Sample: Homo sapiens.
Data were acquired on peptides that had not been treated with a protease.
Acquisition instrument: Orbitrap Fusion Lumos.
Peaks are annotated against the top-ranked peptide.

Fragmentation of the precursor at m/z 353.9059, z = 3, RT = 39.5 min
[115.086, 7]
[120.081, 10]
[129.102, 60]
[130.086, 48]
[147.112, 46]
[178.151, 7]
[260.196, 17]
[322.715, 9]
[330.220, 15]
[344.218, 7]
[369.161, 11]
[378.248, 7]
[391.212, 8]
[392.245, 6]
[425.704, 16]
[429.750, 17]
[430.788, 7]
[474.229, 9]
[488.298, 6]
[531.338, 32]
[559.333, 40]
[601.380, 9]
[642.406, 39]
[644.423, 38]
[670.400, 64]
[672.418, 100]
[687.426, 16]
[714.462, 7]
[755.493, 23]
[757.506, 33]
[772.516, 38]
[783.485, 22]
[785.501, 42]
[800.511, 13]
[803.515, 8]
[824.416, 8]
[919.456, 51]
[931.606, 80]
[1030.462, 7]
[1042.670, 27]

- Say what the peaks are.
    147.112 y1
  260.196 y2
  430.788 y7^2
  931.606 y8
  687.426 b6
  344.218 b6^2
  800.511 b7
  129.102 y1-H2O
  130.086 y1-NH3
  670.400 b6-NH3
  783.485 b7-NH3
  392.245 b7-NH3^2
  772.516 a7
  488.298 internal FRAL
  120.081 immonium F

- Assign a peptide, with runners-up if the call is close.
  1. KAFRALLLK - near certain, 99%

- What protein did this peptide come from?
  Zinc finger protein 770 (ZNF770, Q6IQ21), residues 242 to 250.

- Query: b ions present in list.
  b6 and b7.

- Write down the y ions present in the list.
  y1, y2, y7 and y8.